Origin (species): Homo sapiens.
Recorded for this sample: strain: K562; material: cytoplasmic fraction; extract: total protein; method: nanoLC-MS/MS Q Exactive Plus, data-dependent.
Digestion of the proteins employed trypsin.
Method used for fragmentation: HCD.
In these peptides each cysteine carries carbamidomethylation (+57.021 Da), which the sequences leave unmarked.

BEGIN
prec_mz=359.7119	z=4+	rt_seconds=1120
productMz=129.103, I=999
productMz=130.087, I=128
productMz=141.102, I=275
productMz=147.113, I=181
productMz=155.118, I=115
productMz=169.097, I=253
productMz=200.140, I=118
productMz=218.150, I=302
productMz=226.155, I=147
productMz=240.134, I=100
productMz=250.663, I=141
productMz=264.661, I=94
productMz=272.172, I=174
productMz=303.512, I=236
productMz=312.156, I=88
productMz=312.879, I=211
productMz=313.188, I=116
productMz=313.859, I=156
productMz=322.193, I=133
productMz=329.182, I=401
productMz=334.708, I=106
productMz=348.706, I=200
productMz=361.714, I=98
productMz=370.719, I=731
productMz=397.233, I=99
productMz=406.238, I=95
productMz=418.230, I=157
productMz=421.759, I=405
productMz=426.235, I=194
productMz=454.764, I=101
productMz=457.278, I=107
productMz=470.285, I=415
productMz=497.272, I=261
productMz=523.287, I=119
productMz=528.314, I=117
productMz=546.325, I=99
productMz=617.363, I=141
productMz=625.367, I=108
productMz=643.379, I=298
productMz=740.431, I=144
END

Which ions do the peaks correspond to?
147.113 = y1 +K; 218.150 = y2 +A; 546.325 = y5 +EAK; 617.363 = y6 +A; 421.759 = y8²⁺ +PK; 470.285 = y9²⁺ +P; 313.859 = y9³⁺; 329.182 = b3 +KEA; 426.235 = b4 +P; 497.272 = b5 +A; 129.103 = y1-H2O; 130.087 = y1-NH3; 200.140 = y2-H2O; 528.314 = y5-H2O; 264.661 = y5-H2O²⁺; 240.134 = b2-H2O; 312.156 = b3-NH3; 523.287 = internal-PPKAE; 625.367 = internal-PKAEAK

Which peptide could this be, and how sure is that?
KEAPAPPKAEAKAK
P(correct): 99%